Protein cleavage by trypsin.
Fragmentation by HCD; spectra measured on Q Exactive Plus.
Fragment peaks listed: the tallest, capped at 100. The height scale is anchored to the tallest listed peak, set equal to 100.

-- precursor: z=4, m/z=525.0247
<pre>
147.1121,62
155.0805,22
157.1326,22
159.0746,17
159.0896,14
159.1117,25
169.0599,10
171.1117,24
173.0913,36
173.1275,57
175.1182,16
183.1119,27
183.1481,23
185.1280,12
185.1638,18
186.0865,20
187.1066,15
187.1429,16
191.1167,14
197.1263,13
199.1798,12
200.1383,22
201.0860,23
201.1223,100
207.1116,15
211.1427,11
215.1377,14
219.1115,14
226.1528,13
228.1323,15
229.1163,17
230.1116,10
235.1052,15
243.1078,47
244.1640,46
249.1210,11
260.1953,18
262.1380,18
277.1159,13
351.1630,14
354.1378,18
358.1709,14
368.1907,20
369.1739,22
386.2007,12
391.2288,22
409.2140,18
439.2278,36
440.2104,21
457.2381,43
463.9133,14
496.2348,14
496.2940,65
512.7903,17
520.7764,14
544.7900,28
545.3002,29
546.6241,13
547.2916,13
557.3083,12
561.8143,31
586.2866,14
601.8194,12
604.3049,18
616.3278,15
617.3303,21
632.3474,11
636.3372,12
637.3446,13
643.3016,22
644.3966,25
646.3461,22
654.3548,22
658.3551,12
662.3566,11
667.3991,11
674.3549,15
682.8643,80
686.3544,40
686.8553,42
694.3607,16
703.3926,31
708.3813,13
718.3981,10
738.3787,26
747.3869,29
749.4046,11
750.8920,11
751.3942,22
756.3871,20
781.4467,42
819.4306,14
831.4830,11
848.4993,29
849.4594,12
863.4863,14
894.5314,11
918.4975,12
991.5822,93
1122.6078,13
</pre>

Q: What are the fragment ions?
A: 147.11 y1 +K, 244.16 y2 +P, 781.45 y6, 391.23 y6(2+), 894.53 y7 +I, 991.58 y8 +P, 496.29 y8(2+), 561.81 y9(2+) +M, 654.35 y11(2+) +GQ, 682.86 y12(2+) +G, 747.39 y13(2+) +E, 228.13 b2 +QV, 386.20 b4 +SA, 457.24 b5 +A, 604.30 b6 +F, 226.15 y2-H2O, 617.33 y10-NH3(2+), 674.35 y12-NH3(2+), 738.38 y13-H2O(2+), 368.19 b4-H2O, 369.17 b4-NH3, 439.23 b5-H2O, 440.21 b5-NH3, 200.14 a2, 230.11 internal SAA, 243.11 internal GGQ

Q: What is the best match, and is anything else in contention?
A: QVSAAFEGGQMPIHMRLPK
Conf.: almost certain, 99%

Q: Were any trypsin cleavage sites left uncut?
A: Cleavage did not occur after R16; the total is 1.